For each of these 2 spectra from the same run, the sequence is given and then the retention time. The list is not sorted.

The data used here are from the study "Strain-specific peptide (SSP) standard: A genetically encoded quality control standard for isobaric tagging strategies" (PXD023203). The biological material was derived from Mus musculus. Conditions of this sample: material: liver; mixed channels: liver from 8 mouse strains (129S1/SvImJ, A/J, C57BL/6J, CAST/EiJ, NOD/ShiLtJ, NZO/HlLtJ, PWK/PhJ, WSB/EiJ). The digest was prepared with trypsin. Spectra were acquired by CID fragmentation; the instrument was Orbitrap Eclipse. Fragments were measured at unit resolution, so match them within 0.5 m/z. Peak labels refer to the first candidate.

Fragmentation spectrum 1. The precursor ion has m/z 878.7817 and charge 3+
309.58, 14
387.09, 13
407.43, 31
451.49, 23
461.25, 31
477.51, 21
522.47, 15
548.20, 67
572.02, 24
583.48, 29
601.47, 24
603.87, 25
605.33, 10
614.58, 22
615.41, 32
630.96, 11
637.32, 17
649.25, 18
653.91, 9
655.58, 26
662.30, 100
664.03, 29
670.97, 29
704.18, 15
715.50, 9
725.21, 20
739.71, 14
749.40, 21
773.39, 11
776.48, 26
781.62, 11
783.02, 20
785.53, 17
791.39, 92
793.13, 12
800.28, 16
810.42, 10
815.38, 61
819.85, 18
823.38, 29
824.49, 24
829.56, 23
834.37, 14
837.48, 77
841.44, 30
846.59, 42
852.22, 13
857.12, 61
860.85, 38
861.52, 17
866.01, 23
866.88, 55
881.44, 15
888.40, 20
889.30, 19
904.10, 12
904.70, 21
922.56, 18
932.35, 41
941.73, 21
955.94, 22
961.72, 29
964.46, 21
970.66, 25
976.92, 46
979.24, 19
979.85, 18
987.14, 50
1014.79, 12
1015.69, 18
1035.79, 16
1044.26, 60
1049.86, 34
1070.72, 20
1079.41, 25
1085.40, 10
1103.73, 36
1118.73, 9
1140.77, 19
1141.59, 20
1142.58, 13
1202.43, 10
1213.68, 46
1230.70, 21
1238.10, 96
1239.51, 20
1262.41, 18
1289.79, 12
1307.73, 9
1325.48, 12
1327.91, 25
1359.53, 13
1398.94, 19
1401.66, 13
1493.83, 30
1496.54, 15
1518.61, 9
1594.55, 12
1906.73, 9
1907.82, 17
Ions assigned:
451.49,y1 +K[TMTpro]
548.20,y2 +P
605.33,y3 +G
662.30,y4 +G
791.39,y5 +E
904.70,y6 +L
961.72,y7 +G
603.87,y10++ +SGT
1307.73,y11 +T
1079.41,y19++
704.18,b4
841.44,b5 +H
1213.68,b9
837.48,b14++
866.01,b15++ +G
922.56,b16++ +L
987.14,b17++ +E
1015.69,b18++ +G
1044.26,b19++ +G
773.39,y5-H2O
823.38,b5-H2O
749.40,b12-H2O++
857.12,b15-H2O++
Best candidate: [TMTpro]-GDLNHEGDANTSGTGLEGGPK[TMTpro] - 0.99
RT (min): 38.5

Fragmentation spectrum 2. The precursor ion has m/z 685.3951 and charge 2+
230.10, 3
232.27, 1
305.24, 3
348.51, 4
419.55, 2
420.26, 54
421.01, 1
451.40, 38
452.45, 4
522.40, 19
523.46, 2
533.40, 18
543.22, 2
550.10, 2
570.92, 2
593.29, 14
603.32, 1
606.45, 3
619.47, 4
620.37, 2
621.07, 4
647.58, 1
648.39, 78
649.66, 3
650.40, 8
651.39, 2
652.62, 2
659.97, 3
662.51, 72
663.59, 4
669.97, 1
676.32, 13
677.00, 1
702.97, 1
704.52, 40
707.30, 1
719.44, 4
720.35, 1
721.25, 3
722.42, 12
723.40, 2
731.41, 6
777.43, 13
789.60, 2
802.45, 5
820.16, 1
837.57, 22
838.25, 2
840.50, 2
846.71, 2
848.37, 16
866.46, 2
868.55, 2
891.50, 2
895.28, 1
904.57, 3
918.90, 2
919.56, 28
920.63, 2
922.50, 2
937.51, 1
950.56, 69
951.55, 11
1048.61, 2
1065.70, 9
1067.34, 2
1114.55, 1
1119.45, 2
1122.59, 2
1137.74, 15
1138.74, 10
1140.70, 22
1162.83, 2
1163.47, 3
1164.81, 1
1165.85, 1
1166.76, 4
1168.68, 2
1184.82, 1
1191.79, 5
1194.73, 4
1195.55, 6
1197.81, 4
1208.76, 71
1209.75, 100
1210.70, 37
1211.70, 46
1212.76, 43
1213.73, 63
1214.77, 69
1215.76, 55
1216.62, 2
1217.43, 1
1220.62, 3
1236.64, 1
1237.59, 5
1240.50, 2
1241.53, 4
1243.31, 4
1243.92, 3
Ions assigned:
451.40,y1 +K[TMTpro]
522.40,y2 +A
593.29,y3 +A
722.42,y4 +T[Formyl]
837.57,y5 +D
950.56,y6 +I
420.26,b1 +[TMTpro]-D
533.40,b2 +I
648.39,b3 +D
777.43,b4 +T[Formyl]
848.37,b5 +A
919.56,b6 +A
891.50,a6
676.32,precursor-H2O++
452.45,y1 iso1
523.46,y2 iso1
723.40,y4 iso1
920.63,b6 iso1
951.55,y6 iso1
Best candidate: [TMTpro]-DIDT[Formyl]AAK[TMTpro] - 0.90
RT (min): 39.8